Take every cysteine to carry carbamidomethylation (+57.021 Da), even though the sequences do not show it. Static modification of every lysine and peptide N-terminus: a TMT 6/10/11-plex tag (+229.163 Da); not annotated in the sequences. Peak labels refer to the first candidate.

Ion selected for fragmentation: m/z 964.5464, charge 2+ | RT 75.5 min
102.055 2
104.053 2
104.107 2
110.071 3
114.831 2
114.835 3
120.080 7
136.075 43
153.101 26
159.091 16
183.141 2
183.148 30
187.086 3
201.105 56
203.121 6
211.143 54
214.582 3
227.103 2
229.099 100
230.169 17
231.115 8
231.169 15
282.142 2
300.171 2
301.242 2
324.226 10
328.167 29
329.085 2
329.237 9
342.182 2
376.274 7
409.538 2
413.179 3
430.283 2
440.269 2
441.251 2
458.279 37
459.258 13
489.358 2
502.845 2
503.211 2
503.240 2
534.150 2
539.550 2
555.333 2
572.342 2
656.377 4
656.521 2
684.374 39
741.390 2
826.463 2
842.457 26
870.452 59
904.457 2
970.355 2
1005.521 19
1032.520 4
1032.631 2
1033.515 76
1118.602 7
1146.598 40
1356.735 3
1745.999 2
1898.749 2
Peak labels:
231.169 y2
459.258 y4
572.342 y5
329.237 b1
458.279 b2
555.333 b3
684.374 b4
870.452 b5
1033.515 b6
1146.598 b7
1356.735 b9
441.251 y4-H2O
440.269 b2-H2O
301.242 a1
430.283 a2
656.377 a4
842.457 a5
1005.521 a6
1118.602 a7
183.148 int(IP-CO)
201.105 int(PM-CO)
203.121 int(MV-CO)
211.143 int(IP)
227.103 int(EP)
229.099 int(PM)
231.115 int(MV)
324.226 int(IPI)
328.167 int(PMV)
342.182 int(IPM)
413.179 int(PEW)
102.055 imm. E
104.053 imm. M
136.075 imm. Y
159.091 imm. W
230.169 tag ion
Sequence: VEPEWYIPIIPMVL
Est. probability: 99%
Modified residues: only the fixed ones | Calculated monoisotopic mass: 1927.0732 Da | Precursor mass error: +2.6 ppm | Share of listed intensity explained: 88% | Backbone bonds with an ion: 10 of 13 | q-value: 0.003 | Observed mass: 1927.078 Da | Order taken from the database: P8-I9, P11-M12, V13-L14

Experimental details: Organism of origin: Homo sapiens. The sample: strain: A549; material: cells; time: 3 days after transfection; medium: DMEM with 10% fetal calf serum; mixed conditions: siControl and siKMT9alpha knock-down, 4 replicates each. The protease here was trypsin. Fragment spectra were generated by HCD and measured on Q Exactive.